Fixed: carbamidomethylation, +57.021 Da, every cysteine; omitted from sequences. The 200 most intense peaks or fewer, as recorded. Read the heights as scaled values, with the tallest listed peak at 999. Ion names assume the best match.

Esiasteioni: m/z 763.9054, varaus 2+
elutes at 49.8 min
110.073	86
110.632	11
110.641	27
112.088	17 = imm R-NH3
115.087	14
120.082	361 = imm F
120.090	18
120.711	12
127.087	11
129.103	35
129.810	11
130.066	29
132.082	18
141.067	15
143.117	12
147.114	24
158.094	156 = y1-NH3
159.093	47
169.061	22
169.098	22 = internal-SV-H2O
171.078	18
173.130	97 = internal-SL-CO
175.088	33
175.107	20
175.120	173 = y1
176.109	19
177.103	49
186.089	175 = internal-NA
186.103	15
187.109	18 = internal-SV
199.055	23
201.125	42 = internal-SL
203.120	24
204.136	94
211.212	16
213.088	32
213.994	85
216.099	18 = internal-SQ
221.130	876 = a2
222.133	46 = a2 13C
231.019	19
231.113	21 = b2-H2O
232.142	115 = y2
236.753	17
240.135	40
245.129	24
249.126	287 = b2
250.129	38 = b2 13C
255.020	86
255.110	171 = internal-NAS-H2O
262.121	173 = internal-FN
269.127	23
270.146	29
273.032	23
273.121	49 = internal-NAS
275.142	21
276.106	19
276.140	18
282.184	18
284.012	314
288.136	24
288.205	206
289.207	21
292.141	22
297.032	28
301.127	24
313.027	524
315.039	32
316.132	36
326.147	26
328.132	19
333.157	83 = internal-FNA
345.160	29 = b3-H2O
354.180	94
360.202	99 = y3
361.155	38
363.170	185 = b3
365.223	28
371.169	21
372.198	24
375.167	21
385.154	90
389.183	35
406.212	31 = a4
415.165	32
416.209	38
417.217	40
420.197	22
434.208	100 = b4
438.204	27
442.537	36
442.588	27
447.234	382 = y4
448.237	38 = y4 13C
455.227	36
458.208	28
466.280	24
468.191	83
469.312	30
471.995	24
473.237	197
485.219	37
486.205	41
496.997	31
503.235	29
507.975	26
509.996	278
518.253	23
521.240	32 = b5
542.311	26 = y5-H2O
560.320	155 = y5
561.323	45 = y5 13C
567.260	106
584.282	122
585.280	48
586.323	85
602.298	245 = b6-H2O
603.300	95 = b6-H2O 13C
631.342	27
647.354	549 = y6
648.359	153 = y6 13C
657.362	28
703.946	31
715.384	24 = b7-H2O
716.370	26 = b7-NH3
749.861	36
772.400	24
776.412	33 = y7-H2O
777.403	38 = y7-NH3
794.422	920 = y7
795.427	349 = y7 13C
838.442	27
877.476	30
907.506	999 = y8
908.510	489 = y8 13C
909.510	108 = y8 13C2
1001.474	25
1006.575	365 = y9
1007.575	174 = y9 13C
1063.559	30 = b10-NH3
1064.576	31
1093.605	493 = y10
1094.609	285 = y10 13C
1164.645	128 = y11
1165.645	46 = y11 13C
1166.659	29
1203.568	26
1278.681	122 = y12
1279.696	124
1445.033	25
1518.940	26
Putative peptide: TFNASVIFSLSQGR, probability 0.99
Error: +4.8 ppm
Cleavages seen: 12 of 13
Protein: Ketohexokinase (KHK, P50053)
Location: 259-272
Precursor neutral mass: 1525.796 Da
Residues the ladder does not order: T1-F2

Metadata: Species sampled: Homo sapiens. Fragmentation used: HCD.